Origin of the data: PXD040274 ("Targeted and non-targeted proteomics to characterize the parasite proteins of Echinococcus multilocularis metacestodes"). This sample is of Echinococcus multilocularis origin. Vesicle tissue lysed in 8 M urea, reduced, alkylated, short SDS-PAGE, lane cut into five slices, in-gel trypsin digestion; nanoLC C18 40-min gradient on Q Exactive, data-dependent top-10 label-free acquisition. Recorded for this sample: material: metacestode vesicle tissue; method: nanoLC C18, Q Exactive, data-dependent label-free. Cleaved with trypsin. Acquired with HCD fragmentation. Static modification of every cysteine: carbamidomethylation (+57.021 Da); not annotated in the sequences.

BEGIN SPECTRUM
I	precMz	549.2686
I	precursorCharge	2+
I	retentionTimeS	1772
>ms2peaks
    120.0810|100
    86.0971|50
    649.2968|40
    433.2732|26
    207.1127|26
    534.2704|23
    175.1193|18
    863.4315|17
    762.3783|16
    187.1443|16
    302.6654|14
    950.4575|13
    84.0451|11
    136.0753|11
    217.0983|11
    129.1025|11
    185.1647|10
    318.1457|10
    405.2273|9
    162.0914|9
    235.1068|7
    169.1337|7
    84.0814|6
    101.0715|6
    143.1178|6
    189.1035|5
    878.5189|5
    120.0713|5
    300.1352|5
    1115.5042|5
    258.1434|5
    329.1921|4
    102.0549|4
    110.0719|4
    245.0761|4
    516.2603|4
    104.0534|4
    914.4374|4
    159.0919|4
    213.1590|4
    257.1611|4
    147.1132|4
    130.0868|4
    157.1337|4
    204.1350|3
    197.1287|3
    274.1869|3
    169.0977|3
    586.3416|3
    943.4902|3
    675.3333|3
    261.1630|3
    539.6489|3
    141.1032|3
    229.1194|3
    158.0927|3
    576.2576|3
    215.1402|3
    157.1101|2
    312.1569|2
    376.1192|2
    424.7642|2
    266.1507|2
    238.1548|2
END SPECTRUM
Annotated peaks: 84.0451 immonium E-H2O; 86.0971 immonium L/I; 102.0549 immonium E; 104.0534 immonium M; 120.0810 immonium F; 158.0927 y1-NH3; 175.1193 y1; 187.1443 int(TL-CO); 197.1287 int(TL-H2O); 207.1127 a2; 215.1402 int(TL); 217.0983 b2-H2O; 229.1194 int(LD); 235.1068 b2; 245.0761 int(DE); 257.1611 y2-NH3; 274.1869 y2; 318.1457 b3-H2O; 376.1192 int(DEM); 405.2273 y3; 516.2603 y4-H2O; 534.2704 y4; 649.2968 y5; 762.3783 y6; 863.4315 y7; 950.4575 y8
Leading candidate: FSTLDEMVR 0.99
Modified residues: none | Elemental formula: C47H76N12O16S | Calculated mass: 1096.5223 Da | Share of listed intensity explained: 66% | Bond coverage: 8 of 8 | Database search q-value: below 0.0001 | Source protein: Coatomer subunit gamma (EmuJ_000129600, A0A087VZ69) | Protein positions: 829-837 | Organism: Echinococcus multilocularis | Measured neutral mass: 1096.523 Da | Order not fixed by the main ion series: none